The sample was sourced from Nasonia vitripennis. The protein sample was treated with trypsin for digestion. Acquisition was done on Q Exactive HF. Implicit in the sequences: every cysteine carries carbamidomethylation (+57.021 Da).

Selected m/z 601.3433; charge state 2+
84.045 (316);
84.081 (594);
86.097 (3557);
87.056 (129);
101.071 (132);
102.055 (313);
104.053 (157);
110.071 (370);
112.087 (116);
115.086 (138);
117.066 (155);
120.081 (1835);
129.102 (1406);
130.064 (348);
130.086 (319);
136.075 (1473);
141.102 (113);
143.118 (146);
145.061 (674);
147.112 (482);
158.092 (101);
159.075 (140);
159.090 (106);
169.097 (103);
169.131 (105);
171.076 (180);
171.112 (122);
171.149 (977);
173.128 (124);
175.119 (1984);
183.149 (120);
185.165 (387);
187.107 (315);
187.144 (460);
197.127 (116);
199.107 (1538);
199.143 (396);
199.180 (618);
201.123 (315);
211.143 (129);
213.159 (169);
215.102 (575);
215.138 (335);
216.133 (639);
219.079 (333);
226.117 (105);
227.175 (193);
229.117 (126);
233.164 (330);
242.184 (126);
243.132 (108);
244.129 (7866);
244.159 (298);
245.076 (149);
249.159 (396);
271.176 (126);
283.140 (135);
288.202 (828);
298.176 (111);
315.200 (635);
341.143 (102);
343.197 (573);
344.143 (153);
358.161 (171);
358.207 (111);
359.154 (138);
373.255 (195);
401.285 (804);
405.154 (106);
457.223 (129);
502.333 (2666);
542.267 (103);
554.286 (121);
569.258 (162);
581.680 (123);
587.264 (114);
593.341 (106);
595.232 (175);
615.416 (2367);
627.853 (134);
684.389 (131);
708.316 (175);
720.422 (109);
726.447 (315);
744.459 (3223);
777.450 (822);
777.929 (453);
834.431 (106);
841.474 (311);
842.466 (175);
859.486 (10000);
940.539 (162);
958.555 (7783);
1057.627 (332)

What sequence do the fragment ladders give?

At charge 2+, a precursor m/z of 601.3433 gives a neutral mass of 1200.672 Da.

From the C-terminus, the y series, with water plus one proton (19.018) as its origin:
y1 175.119: +156.101 = R
y2 288.202: +113.083 = L/I
y3 401.285: +113.083 = L/I
y4 502.333: +101.048 = T
y5 615.416: +113.083 = L/I
y6 744.459: +129.043 = E
y7 859.486: +115.027 = D
y8 958.555: +99.069 = V
y9 1057.627: +99.072 = V
MH+ exceeds the last y ion by 144.05, corresponding to a gap that may be G + S (this step gives no order)

b-ion ladder, read starting at the N-terminus, from a single proton (1.007):
b2 145.061: +144.054 = a gap that may be G + S (this step gives no order)
b3 244.129: +99.068 = V
b4 343.197: +99.068 = V
b6 587.264: +244.067 = a gap that may be D + E (this step gives no order)

These singly charged ions give only part of the sequence: <gap 144.054>VVDELTLLR. Leu and Ile weigh the same, so both are written L.

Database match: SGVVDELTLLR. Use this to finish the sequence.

144.054 = SG (calculated 144.053)
Its calculated mass is 1200.671 Da, and the precursor gives 1200.672.

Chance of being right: 0.99
Labelled peaks: 175.119 = y1 +R, 288.202 = y2 +L, 401.285 = y3 +L, 502.333 = y4 +T, 615.416 = y5 +L, 744.459 = y6 +E, 859.486 = y7 +D, 958.555 = y8 +V, 1057.627 = y9 +V, 145.061 = b2 +SG, 244.129 = b3 +V, 343.197 = b4 +V, 587.264 = b6 +DE, 158.092 = y1-17, 271.176 = y2-17, 726.447 = y6-18, 841.474 = y7-18, 842.466 = y7-17, 940.539 = y8-18, 226.117 = b3-18, 569.258 = b6-18, 117.066 = a2, 216.133 = a3, 315.200 = a4, 171.149 = int(VV-28), 187.107 = int(VD-28), 187.144 = int(LT-28), 197.127 = int(LT-18), 199.143 = int(VV), 199.180 = int(LL-28), 215.102 = int(VD), 215.138 = int(LT), 227.175 = int(LL), 243.132 = int(EL), 245.076 = int(DE), 344.143 = int(VDE), 358.161 = int(DEL), 84.045 = imm(E-18), 86.097 = imm(L/I), 102.055 = imm(E), 112.087 = imm(R-17)